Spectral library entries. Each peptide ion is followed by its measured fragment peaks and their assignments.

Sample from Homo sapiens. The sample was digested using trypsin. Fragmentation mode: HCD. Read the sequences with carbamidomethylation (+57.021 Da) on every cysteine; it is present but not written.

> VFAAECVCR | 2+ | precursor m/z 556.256
m/z: 1012.436 Int.: 15 = y8
m/z: 875.464 Int.: 3
m/z: 865.367 Int.: 100 = y7
m/z: 848.343 Int.: 2 = y7-NH3
m/z: 847.352 Int.: 1 = y7-H2O
m/z: 794.329 Int.: 45 = y6
m/z: 776.401 Int.: 3
m/z: 774.360 Int.: 2
m/z: 725.288 Int.: 1
m/z: 723.292 Int.: 26 = y5
m/z: 705.281 Int.: 2 = y5-H2O
m/z: 675.352 Int.: 1
m/z: 630.286 Int.: 1
m/z: 594.250 Int.: 22 = y4
m/z: 577.222 Int.: 1 = y4-NH3
m/z: 538.287 Int.: 3
m/z: 458.140 Int.: 1
m/z: 434.219 Int.: 6 = y3
m/z: 432.156 Int.: 1 = internal AAEC
m/z: 419.192 Int.: 1 = internal FAAE
m/z: 417.190 Int.: 1 = y3-NH3
m/z: 402.176 Int.: 1
m/z: 389.219 Int.: 1 = b4
m/z: 361.120 Int.: 1 = internal AEC
m/z: 335.150 Int.: 7 = y2
m/z: 318.182 Int.: 14 = b3
m/z: 318.124 Int.: 5 = y2-NH3
m/z: 311.177 Int.: 1
m/z: 294.182 Int.: 2
m/z: 290.150 Int.: 4 = internal FAA
m/z: 290.082 Int.: 1 = internal EC
m/z: 272.124 Int.: 2 = internal AAE
m/z: 272.071 Int.: 2 = internal EC-H2O
m/z: 262.140 Int.: 1
m/z: 260.107 Int.: 1 = internal CV
m/z: 247.145 Int.: 43 = b2
m/z: 244.166 Int.: 1
m/z: 239.114 Int.: 2
m/z: 235.144 Int.: 1
m/z: 235.108 Int.: 5
m/z: 219.150 Int.: 73 = a2
m/z: 219.113 Int.: 8 = internal FA
m/z: 207.113 Int.: 9
m/z: 201.123 Int.: 2
m/z: 201.087 Int.: 3 = internal AE
m/z: 191.118 Int.: 7 = internal FA-CO
m/z: 175.119 Int.: 9 = y1
m/z: 173.129 Int.: 2
m/z: 173.093 Int.: 1 = internal AE-CO
m/z: 171.149 Int.: 1
m/z: 147.113 Int.: 3
m/z: 143.082 Int.: 4 = internal AA
m/z: 136.076 Int.: 8
m/z: 133.043 Int.: 2 = imm. C(cam)
m/z: 130.087 Int.: 2
m/z: 129.103 Int.: 4
m/z: 120.081 Int.: 64 = imm. F
m/z: 115.087 Int.: 3 = internal AA-CO
m/z: 110.072 Int.: 3
Match probability: 99%

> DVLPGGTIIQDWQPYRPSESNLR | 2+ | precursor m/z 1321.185
m/z: 2468.163 Int.: 2
m/z: 2467.213 Int.: 3 = b22
m/z: 2153.075 Int.: 3 = b19
m/z: 1984.962 Int.: 1 = y16-NH3
m/z: 1872.922 Int.: 3
m/z: 1871.869 Int.: 1 = y15-NH3
m/z: 1839.941 Int.: 3 = b16
m/z: 1758.812 Int.: 3 = y14-NH3
m/z: 1630.777 Int.: 1 = y13-NH3
m/z: 1532.768 Int.: 26 = y12
m/z: 1515.736 Int.: 3 = y12-NH3
m/z: 1423.719 Int.: 2 = b13
m/z: 1346.675 Int.: 1 = y11
m/z: 1330.671 Int.: 2
m/z: 1323.153 Int.: 24
m/z: 1314.689 Int.: 2
m/z: 1312.678 Int.: 53 = precursor-NH3^2+
m/z: 1312.201 Int.: 16
m/z: 1306.667 Int.: 4
m/z: 1306.161 Int.: 1
m/z: 1304.159 Int.: 3
m/z: 1300.653 Int.: 5
m/z: 1299.180 Int.: 6
m/z: 1298.674 Int.: 1
m/z: 1295.658 Int.: 1 = b12
m/z: 1292.156 Int.: 3
m/z: 1290.683 Int.: 1
m/z: 1263.679 Int.: 65 = y22^2+
m/z: 1255.167 Int.: 4 = y22-NH3^2+
m/z: 1218.621 Int.: 3 = y10
m/z: 1214.632 Int.: 4
m/z: 1214.115 Int.: 2 = y21^2+
m/z: 1201.609 Int.: 12 = y10-NH3
m/z: 1157.597 Int.: 11 = y20^2+
m/z: 1149.069 Int.: 6 = y20-NH3^2+
m/z: 1109.587 Int.: 10 = b11
m/z: 1096.540 Int.: 2
m/z: 1080.555 Int.: 3 = y18^2+
m/z: 1043.031 Int.: 1 = y17-H2O^2+
m/z: 994.545 Int.: 3 = b10
m/z: 895.485 Int.: 3
m/z: 866.506 Int.: 2 = b9
m/z: 824.401 Int.: 3 = y13^2+
m/z: 815.395 Int.: 1 = y13-H2O^2+
m/z: 802.412 Int.: 15 = y7
m/z: 784.400 Int.: 1 = y7-H2O
m/z: 782.409 Int.: 15
m/z: 771.871 Int.: 1
m/z: 766.890 Int.: 100 = y12^2+
m/z: 753.413 Int.: 1 = b8
m/z: 735.406 Int.: 3 = b8-H2O
m/z: 673.848 Int.: 1 = y11^2+
m/z: 640.332 Int.: 2 = b7
m/z: 609.815 Int.: 1
m/z: 539.317 Int.: 3 = internal PGGTII
m/z: 489.282 Int.: 15 = y4
m/z: 426.236 Int.: 3 = internal PGGTI
m/z: 408.225 Int.: 3
m/z: 402.249 Int.: 1 = y3
m/z: 313.151 Int.: 3 = internal PGGT
m/z: 295.142 Int.: 4
m/z: 215.104 Int.: 4 = b2
m/z: 187.108 Int.: 3 = a2
m/z: 175.120 Int.: 9 = y1
Match probability: 99%

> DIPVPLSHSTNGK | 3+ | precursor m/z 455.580
m/z: 942.504 Int.: 3
m/z: 940.487 Int.: 24 = y9
m/z: 843.446 Int.: 3 = y8
m/z: 796.448 Int.: 7
m/z: 749.408 Int.: 4
m/z: 748.393 Int.: 30
m/z: 732.456 Int.: 5
m/z: 730.349 Int.: 18 = y7
m/z: 704.381 Int.: 4
m/z: 697.263 Int.: 6
m/z: 652.363 Int.: 4
m/z: 651.352 Int.: 3
m/z: 643.316 Int.: 5 = y6
m/z: 635.308 Int.: 50
m/z: 633.266 Int.: 5
m/z: 617.296 Int.: 10
m/z: 607.327 Int.: 4
m/z: 535.332 Int.: 4
m/z: 506.261 Int.: 16 = y5
m/z: 471.248 Int.: 4 = y9^2+ isotope
m/z: 470.748 Int.: 4 = y9^2+
m/z: 460.255 Int.: 3
m/z: 377.224 Int.: 8
m/z: 372.174 Int.: 4
m/z: 358.161 Int.: 10
m/z: 340.153 Int.: 4
m/z: 332.197 Int.: 4
m/z: 331.201 Int.: 3
m/z: 298.178 Int.: 4 = a3
m/z: 278.154 Int.: 19
m/z: 277.155 Int.: 8
m/z: 272.082 Int.: 4
m/z: 271.080 Int.: 4
m/z: 259.094 Int.: 6
m/z: 249.160 Int.: 58
m/z: 243.136 Int.: 4
m/z: 229.120 Int.: 10 = b2
m/z: 229.095 Int.: 4
m/z: 215.140 Int.: 4
m/z: 211.144 Int.: 9
m/z: 204.135 Int.: 4 = y2
m/z: 201.124 Int.: 96 = a2
m/z: 197.129 Int.: 23
m/z: 185.165 Int.: 9
m/z: 183.150 Int.: 18
m/z: 183.113 Int.: 6
m/z: 175.119 Int.: 8
m/z: 175.088 Int.: 5
m/z: 172.073 Int.: 4
m/z: 169.134 Int.: 58
m/z: 167.016 Int.: 7
m/z: 156.102 Int.: 7
m/z: 147.113 Int.: 23 = y1
m/z: 141.102 Int.: 7
m/z: 136.076 Int.: 100
m/z: 133.061 Int.: 5
m/z: 130.087 Int.: 12 = y1-NH3
m/z: 129.103 Int.: 31 = y1-H2O
m/z: 129.067 Int.: 4
m/z: 120.081 Int.: 15
m/z: 119.050 Int.: 4
m/z: 115.088 Int.: 3
m/z: 115.051 Int.: 7
m/z: 110.072 Int.: 8 = imm. H
Match probability: 99%

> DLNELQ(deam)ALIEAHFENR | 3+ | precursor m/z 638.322
m/z: 1862.270 Int.: 8
m/z: 1797.962 Int.: 9
m/z: 1760.310 Int.: 8
m/z: 1317.050 Int.: 8
m/z: 1264.806 Int.: 7
m/z: 1228.731 Int.: 8
m/z: 1162.345 Int.: 8
m/z: 1162.226 Int.: 9
m/z: 1151.056 Int.: 9
m/z: 1016.489 Int.: 10
m/z: 1015.499 Int.: 29 = y8
m/z: 1008.426 Int.: 7
m/z: 917.316 Int.: 7
m/z: 902.418 Int.: 44 = y7
m/z: 847.168 Int.: 12
m/z: 843.419 Int.: 18 = y14^2+ isotope
m/z: 842.921 Int.: 14 = y14^2+
m/z: 807.938 Int.: 8
m/z: 785.898 Int.: 13 = y13^2+
m/z: 773.371 Int.: 27 = y6
m/z: 762.572 Int.: 7
m/z: 721.378 Int.: 31 = y12^2+
m/z: 714.925 Int.: 7
m/z: 702.338 Int.: 12 = y5
m/z: 664.835 Int.: 40 = y11^2+
m/z: 655.828 Int.: 14 = y11-H2O^2+
m/z: 654.060 Int.: 8
m/z: 647.818 Int.: 7
m/z: 600.314 Int.: 30 = y10^2+
m/z: 565.272 Int.: 10 = y4
m/z: 564.795 Int.: 23 = y9^2+
m/z: 545.402 Int.: 7
m/z: 536.980 Int.: 7
m/z: 508.252 Int.: 19 = y8^2+
m/z: 467.690 Int.: 8
m/z: 376.814 Int.: 8
m/z: 365.281 Int.: 9
m/z: 364.868 Int.: 7
m/z: 357.178 Int.: 18 = internal LNE
m/z: 346.311 Int.: 7
m/z: 343.161 Int.: 10 = b3
m/z: 329.668 Int.: 8
m/z: 298.988 Int.: 9
m/z: 294.849 Int.: 7
m/z: 293.194 Int.: 8
m/z: 289.163 Int.: 10 = y2
m/z: 260.969 Int.: 7
m/z: 244.094 Int.: 21 = internal NE
m/z: 229.119 Int.: 26 = b2
m/z: 226.082 Int.: 9 = internal NE-H2O
m/z: 216.098 Int.: 8 = internal NE-CO
m/z: 212.288 Int.: 7
m/z: 207.877 Int.: 7
m/z: 201.124 Int.: 100 = a2
m/z: 201.087 Int.: 8 = internal Q(deam)A
m/z: 195.505 Int.: 7
m/z: 183.618 Int.: 7
m/z: 177.113 Int.: 15
m/z: 156.400 Int.: 7
m/z: 155.099 Int.: 7
m/z: 150.336 Int.: 7
m/z: 133.087 Int.: 38
m/z: 129.103 Int.: 7
m/z: 103.030 Int.: 7
Match probability: 99%